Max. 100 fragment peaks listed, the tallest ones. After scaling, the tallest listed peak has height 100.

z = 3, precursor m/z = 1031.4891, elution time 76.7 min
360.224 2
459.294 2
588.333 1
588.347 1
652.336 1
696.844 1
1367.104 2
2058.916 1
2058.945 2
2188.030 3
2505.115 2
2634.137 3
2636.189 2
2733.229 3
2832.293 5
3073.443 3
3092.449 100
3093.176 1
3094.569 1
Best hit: LFVVESDDPDYYEKPFNPDGITPGSYK (prob. 90%)
Modified residues: none
Formula: C143H202N30O47
Monoisotopic mass: 3091.4339 Da
Mass error: +3.8 ppm
Bond coverage: 8 of 26
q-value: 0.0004
From protein: Uncharacterized protein (A0A6M4B9T0)
Residues: 185-211
Measured neutral mass: 3091.445 Da
Peptide ends: one end was not made by the enzyme
Stretches of unproven order: L1-F2, S6-D8, P9-K14, P15-N17, P18-I21, T22-K27
Marked peaks:
- b3, 360.224
- b4, 459.294
- b5, 588.333
- y6, 652.336
- y13++, 696.844
- y24++, 1367.104
- b17, 2058.945
- y19, 2188.030
- y22, 2505.115
- y23, 2634.137
- y24, 2733.229
- y25, 2832.293
- p, 3092.449

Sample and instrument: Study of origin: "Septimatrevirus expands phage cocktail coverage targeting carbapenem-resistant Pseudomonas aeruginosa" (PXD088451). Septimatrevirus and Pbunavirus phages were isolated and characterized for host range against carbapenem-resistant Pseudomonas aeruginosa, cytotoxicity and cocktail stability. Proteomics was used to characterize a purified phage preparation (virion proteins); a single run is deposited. enzyme=trypsin. The data come from timsTOF HT.